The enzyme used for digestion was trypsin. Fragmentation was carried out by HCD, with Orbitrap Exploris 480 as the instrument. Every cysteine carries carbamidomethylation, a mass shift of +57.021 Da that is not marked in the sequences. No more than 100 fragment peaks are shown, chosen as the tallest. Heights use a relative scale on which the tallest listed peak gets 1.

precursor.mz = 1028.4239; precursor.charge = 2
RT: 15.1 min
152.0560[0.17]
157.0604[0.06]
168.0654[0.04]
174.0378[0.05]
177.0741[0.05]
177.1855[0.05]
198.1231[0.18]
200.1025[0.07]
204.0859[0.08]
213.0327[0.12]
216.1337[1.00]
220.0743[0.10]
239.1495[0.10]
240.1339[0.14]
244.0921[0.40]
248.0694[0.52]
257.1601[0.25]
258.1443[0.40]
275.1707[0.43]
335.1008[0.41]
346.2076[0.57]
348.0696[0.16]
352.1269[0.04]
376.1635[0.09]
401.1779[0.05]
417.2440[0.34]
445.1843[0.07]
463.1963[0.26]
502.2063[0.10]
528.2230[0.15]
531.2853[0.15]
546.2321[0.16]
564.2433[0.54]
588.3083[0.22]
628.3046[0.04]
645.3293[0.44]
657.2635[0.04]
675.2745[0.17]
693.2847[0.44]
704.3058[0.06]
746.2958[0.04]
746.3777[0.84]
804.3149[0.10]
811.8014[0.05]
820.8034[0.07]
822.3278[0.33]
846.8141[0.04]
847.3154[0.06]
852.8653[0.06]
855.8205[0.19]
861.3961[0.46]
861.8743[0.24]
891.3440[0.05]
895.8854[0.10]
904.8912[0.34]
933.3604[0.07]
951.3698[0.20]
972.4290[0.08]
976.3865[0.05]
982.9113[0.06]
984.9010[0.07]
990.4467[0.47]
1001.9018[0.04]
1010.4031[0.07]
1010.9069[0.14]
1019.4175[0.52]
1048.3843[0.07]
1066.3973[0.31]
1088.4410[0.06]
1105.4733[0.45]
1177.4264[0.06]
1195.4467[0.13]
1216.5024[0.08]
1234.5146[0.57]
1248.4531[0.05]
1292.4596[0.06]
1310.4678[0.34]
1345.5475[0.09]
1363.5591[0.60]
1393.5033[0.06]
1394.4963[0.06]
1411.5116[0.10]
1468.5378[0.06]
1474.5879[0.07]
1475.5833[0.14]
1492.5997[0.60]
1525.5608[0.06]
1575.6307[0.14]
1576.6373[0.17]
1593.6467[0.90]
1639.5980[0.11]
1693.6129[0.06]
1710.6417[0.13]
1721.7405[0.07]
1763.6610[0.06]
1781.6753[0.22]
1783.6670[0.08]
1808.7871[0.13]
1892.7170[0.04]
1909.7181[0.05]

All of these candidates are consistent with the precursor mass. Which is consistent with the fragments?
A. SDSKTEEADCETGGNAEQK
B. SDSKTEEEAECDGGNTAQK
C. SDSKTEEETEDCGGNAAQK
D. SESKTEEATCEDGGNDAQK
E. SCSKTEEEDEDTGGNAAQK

(E)
Ion matches (b and y): 5 for A, 8 for B, 16 for C, 8 for D and 37 for E.

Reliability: very high, 99%
Annotated peaks:
ion	m/z
internal-SK	216.1337
y15	1593.6467
y8	746.3777
y13	1363.5591
y14	1492.5997
y3	346.2076
y12	1234.5146
b5	564.2433
precursor-H2O++	1019.4175
b2	248.0694
y10	990.4467
y9	861.3961
y11	1105.4733
b6	693.2847
y7	645.3293
y2	275.1707
b3	335.1008
y2-NH3	258.1443
b11	1310.4678
y4	417.2440
y17++	904.8912
b7	822.3278
b9	1066.3973
b4	463.1963
y2-H2O	257.1601
y6	588.3083
b17	1781.6753
b8	951.3698
b16++	855.8205
internal-SK-H2O	198.1231
b6-H2O	675.2745
y15-H2O isotope	1576.6373
b5-H2O	546.2321
y5	531.2853
y14-NH3	1475.5833
y15-H2O	1575.6307
y17	1808.7871
b10	1195.4467
b16	1710.6417
b15	1639.5980
b12	1411.5116
a2	220.0743
y17-H2O++	895.8854
b7-H2O	804.3149
internal-CSK	376.1635
y13-H2O	1345.5475
y12-H2O	1216.5024
y10-H2O	972.4290
internal-AQ	200.1025
b9-H2O	1048.3843
b4-H2O	445.1843
y14-H2O	1474.5879
y16	1721.7405
b8-H2O	933.3604
y18++	984.9010
b16-NH3++	847.3154
b11-H2O	1292.4596
b14	1525.5608
b16-NH3	1693.6129
b17-H2O	1763.6610
b13	1468.5378
y11-NH3	1088.4410
y16-NH3++	852.8653
b10-H2O	1177.4264
b12-NH3	1394.4963
b12-H2O	1393.5033
b17++	891.3440
b18	1909.7181
y18-NH3++	976.3865
y7-NH3	628.3046
b16-H2O++	846.8141
b18-NH3	1892.7170